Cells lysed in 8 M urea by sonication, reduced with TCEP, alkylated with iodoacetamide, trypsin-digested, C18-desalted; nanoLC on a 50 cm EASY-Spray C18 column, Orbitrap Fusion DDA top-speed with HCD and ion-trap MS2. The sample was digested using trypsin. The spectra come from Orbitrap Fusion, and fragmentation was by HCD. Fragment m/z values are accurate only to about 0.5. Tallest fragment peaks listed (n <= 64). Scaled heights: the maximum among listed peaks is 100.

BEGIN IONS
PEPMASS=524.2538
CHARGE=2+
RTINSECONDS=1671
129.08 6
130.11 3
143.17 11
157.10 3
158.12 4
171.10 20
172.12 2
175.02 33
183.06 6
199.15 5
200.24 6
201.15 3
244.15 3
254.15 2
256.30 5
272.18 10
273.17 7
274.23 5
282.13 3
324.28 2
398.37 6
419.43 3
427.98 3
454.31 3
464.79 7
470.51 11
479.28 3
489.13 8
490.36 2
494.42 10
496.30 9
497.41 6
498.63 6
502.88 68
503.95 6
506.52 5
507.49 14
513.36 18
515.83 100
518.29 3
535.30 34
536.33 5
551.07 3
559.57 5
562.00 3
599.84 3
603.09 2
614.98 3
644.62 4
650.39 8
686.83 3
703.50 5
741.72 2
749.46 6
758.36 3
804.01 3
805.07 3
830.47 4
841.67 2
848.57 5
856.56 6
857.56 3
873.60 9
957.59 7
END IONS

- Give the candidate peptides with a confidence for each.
  [Carbamyl]-RVVDMNDR
Confidence: high
Not ruled out: none

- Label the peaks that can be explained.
  175.02: y1
535.30: y4
650.39: y5
749.46: y6
848.57: y7
200.24: b1
398.37: b3
513.36: b4
758.36: b6
873.60: b7
272.18: y2-H2O
518.29: y4-NH3
830.47: y7-H2O
496.30: b4-NH3
536.33: y4 isotope

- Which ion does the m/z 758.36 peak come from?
  The peak at m/z 758.36 is the ion b6, which here means the first 6 residues (RVVDMN), charge 1+.

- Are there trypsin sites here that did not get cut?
  1 (after R1).

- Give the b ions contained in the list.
  b1, b3, b4, b6 and b7.